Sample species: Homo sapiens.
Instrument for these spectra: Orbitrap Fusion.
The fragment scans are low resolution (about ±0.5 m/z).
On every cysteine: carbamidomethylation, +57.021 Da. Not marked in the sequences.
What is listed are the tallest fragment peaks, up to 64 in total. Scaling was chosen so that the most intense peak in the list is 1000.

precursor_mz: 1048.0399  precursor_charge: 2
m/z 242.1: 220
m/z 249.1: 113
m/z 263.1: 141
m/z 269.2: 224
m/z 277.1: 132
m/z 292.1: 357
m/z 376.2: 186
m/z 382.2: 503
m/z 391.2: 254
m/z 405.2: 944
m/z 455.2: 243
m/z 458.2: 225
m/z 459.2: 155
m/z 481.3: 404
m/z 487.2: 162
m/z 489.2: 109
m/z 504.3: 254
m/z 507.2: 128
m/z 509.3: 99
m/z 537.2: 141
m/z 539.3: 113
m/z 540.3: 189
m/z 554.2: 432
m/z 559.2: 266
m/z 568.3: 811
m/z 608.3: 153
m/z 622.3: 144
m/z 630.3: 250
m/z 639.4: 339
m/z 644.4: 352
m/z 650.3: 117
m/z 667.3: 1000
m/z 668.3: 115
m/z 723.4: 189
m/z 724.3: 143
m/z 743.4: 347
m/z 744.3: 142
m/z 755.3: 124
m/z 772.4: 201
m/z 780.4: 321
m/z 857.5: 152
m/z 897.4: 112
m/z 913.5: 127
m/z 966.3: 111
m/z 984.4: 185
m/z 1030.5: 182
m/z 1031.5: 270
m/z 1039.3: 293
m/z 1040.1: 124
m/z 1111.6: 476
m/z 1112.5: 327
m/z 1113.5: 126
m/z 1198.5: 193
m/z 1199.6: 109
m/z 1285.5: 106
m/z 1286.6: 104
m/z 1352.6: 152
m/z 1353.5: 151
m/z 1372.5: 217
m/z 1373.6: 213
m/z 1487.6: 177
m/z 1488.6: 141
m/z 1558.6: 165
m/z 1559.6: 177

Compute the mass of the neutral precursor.
Computed: 2094.065 Da. Method: (m/z − 1.00728) × 2.

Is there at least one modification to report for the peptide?
Yes. Modification list: a heavy SILAC label on K1 and a heavy SILAC label on K21.

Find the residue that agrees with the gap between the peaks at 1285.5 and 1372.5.
Peak-to-peak difference 87.0; matches serine (S), residue mass 87.0.

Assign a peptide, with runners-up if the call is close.
K[+8.0142]VTAEADSSSPTGILATSESK[+8.0142]
Estimated probability: 0.99
Other possibilities: none in contention

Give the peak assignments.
[(242.1, "y2"), (458.2, "y4"), (559.2, "y5"), (630.3, "y6"), (743.4, "y7"), (913.5, "y9"), (1111.6, "y11"), (1198.5, "y12"), (1285.5, "y13"), (1372.5, "y14"), (1487.6, "y15"), (537.2, "b5"), (608.3, "b6"), (723.4, "b7"), (897.4, "b9"), (984.4, "b10"), (1352.6, "b14"), (391.2, "b4-NH3"), (509.3, "a5"), (1039.3, "prec-H2O++"), (744.3, "y7 isotope"), (1112.5, "y11 isotope"), (1199.6, "y12 isotope"), (1286.6, "y13 isotope"), (1353.5, "b14 isotope"), (1373.6, "y14 isotope"), (1488.6, "y15 isotope")]

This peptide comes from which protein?
Shootin-1 (SHTN1, A0MZ66), residues 485 to 505.

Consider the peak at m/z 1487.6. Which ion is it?
m/z 1487.6 = y15; the last 15 residues (DSSSPTGILATSESK), charge 1+.

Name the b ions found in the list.
b5, b6, b7, b9, b10 and b14.

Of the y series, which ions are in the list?
y2, y4, y5, y6, y7, y9, y11, y12, y13, y14 and y15.